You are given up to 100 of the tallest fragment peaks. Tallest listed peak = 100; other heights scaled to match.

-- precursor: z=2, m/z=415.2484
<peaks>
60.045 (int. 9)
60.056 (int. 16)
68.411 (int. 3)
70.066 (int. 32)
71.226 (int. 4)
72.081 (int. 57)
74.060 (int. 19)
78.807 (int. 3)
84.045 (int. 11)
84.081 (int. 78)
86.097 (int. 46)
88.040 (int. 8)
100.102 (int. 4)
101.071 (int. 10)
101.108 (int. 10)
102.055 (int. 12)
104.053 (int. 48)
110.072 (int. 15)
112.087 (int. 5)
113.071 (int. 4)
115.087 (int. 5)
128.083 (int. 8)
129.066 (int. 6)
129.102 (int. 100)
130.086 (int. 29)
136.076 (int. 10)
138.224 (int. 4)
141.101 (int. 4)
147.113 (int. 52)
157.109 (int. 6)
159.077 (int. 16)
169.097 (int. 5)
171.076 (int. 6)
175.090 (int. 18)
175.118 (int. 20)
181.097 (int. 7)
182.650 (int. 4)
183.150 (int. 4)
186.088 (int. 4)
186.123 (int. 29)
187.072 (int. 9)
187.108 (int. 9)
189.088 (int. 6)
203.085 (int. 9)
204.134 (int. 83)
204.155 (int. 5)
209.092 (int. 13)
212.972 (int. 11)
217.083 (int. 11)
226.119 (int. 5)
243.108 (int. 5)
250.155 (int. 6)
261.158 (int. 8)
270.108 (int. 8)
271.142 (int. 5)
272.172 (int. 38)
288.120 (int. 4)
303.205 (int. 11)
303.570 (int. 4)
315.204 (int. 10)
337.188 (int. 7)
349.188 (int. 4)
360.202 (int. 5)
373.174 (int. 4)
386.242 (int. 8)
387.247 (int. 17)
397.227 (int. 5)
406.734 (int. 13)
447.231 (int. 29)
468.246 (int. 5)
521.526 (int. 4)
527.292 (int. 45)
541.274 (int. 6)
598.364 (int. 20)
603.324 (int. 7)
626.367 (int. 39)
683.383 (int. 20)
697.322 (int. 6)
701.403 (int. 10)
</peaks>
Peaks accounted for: y1-H2O = 129.102, y2 = 204.134, imm. K-NH3 = 84.081, imm. V = 72.081, y1 = 147.113, imm. L/I = 86.097, b4 = 527.292, b5 = 626.367, y1-NH3 = 130.086, y2-H2O = 186.123, a5 = 598.364, b6 = 683.383, p-NH3^2 = 406.734, imm. E = 102.055, imm. E-H2O = 84.045, y3 = 303.205, imm. Q = 101.071, imm. K = 101.108, y2-NH3 = 187.108, imm. R-NH3 = 112.087
Peptide call: RQELVGK
Posterior probability: 55%
Alternatives: anything else (45%)
Precursor neutral mass: 828.482 Da

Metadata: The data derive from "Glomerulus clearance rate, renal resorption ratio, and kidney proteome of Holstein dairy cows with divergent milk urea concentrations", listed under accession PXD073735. This sample is of Bos taurus origin. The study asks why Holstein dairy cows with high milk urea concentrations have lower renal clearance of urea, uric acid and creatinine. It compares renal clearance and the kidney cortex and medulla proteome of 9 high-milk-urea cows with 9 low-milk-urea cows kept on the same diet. Recorded for this sample: strain: German Holstein; material: kidney cortex and medulla; medium: total mixed ration, 15% crude protein. Enzymatic digestion was performed using trypsin. Mass spectrometer used: Q Exactive HF.